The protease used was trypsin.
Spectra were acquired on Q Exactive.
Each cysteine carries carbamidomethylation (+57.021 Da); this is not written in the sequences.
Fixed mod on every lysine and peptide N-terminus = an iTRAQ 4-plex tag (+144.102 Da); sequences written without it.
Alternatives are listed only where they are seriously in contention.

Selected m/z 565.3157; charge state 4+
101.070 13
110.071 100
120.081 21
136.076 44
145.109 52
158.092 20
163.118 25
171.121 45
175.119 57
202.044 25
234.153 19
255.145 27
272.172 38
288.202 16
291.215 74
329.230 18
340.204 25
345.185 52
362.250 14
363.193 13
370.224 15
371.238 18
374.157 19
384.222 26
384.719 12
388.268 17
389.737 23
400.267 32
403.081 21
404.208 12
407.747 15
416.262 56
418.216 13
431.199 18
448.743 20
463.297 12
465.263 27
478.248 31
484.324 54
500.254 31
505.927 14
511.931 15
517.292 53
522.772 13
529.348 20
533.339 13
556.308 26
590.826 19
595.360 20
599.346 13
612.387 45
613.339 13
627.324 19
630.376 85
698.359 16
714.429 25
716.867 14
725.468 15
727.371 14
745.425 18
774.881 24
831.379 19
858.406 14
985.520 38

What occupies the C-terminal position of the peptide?
Arginine, R.

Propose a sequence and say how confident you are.
TAVIQGIHTDHDTLQLVPR (confidence 0.99)

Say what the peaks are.
175.119,y1+
272.172,y2+
371.238,y3+
484.324,y4+
612.387,y5+
725.468,y6+
416.262,b3+
529.348,b4+
714.429,b6+
590.826,b10++
716.867,b12++
478.248,b12+++
511.931,b13+++
158.092,y1-NH3+
255.145,y2-NH3+
234.153,y4-NH3++
595.360,y5-NH3+
985.520,b17-NH3++
388.268,a3+
101.070,immonium Q
110.071,immonium H
145.109,tag ion

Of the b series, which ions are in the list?
b3, b4, b6, b10, b12 and b13.